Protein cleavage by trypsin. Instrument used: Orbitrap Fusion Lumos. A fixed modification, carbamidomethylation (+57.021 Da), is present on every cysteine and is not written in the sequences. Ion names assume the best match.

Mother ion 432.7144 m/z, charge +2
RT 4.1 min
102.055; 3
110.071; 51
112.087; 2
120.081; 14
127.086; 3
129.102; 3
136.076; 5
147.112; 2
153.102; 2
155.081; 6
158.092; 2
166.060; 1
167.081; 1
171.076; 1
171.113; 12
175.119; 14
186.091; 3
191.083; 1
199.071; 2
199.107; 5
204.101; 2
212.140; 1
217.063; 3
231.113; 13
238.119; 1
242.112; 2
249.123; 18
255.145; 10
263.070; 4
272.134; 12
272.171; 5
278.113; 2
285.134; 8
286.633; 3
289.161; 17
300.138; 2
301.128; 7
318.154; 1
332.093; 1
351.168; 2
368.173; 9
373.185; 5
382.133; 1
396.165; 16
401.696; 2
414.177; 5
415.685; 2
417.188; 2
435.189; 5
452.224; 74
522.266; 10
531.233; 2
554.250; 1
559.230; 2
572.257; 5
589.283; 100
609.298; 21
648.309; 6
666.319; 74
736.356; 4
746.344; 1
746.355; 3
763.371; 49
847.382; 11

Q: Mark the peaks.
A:
y1 +R 175.12
y2 +P 272.17
y4 +SY 522.27
y5 +S 609.30
y6 +G 666.32
y7 +P 763.37
b2 +TP 199.11
y1-NH3 158.09
y2-NH3 255.15
y6-H2O 648.31
y7-NH3 746.34
y7-H2O^2+ 373.19
b3-H2O 238.12
a2 171.11
internal-PGS 242.11
internal-SSYP 435.19
imm(R-NH3) 112.09
imm(Y) 136.08

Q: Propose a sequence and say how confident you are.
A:
1. TPGSSYPR	0.99

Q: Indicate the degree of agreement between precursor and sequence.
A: The calculated value is m/z 432.7141, and the resulting error is +0.6 ppm.

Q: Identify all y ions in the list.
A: y1, y2, y4, y5, y6 and y7.